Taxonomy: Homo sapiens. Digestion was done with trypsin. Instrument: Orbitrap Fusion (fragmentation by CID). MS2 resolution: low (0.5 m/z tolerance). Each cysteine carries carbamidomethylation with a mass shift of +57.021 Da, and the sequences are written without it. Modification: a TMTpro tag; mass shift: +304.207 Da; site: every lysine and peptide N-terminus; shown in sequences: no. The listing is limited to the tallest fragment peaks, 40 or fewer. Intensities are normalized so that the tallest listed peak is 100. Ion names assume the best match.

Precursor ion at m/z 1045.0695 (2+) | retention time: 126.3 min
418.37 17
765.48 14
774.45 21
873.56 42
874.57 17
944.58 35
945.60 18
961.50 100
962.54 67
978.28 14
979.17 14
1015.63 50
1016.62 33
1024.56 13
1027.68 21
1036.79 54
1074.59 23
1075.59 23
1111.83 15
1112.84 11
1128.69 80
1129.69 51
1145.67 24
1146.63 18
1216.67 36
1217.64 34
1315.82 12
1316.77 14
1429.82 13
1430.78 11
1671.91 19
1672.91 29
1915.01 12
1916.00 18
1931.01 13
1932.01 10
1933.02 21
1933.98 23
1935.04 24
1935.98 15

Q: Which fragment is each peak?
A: 765.48 (y7), 961.50 (y9), 1074.59 (y10), 1145.67 (y11), 1216.67 (y12), 1315.82 (y13), 1429.82 (y14), 1671.91 (y16), 418.37 (b1), 774.45 (b4), 873.56 (b5), 944.58 (b6), 1015.63 (b7), 1128.69 (b8), 1915.01 (b16), 874.57 (b5 iso1), 945.60 (b6 iso1), 962.54 (y9 iso1), 1016.62 (b7 iso1), 1129.69 (b8 iso1), 1146.63 (y11 iso1), 1217.64 (y12 iso1), 1430.78 (y14 iso1), 1916.00 (b16 iso1)

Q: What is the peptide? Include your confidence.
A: INQNVAALPVASSVMDR
Conf.: 0.99

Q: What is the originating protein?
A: Dual E2 ubiquitin-conjugating enzyme/E3 ubiquitin-protein ligase BIRC6 (BIRC6, Q9NR09), residues 242 to 258.